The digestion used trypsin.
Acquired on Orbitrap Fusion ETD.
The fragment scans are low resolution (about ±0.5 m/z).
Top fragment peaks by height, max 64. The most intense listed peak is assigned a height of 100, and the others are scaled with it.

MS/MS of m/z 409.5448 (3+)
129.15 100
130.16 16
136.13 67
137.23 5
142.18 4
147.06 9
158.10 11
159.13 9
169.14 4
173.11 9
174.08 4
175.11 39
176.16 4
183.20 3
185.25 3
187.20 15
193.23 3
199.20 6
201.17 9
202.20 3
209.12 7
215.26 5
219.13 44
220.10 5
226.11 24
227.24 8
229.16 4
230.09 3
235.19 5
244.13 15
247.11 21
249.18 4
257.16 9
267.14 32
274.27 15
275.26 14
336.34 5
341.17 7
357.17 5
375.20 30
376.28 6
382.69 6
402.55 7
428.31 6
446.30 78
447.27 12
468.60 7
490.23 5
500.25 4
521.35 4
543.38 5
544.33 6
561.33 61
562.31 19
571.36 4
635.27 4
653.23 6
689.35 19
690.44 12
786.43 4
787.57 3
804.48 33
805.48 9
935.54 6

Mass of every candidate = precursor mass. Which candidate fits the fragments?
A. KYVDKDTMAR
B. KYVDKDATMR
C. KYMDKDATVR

Answer: C
The b and y ion matches total 5 for A, 5 for B and 12 for C.

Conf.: 99%
Ions assigned: [(175.11, "y1"), (274.27, "y2"), (375.20, "y3"), (446.30, "y4"), (561.33, "y5"), (689.35, "y6"), (804.48, "y7"), (147.06, "b2++"), (158.10, "y1-NH3"), (257.16, "y2-NH3"), (428.31, "y4-H2O"), (544.33, "y5-NH3"), (786.43, "y7-H2O"), (136.13, "imm Y"), (376.28, "y3 M+1"), (447.27, "y4 M+1"), (562.31, "y5 M+1"), (805.48, "y7 M+1")]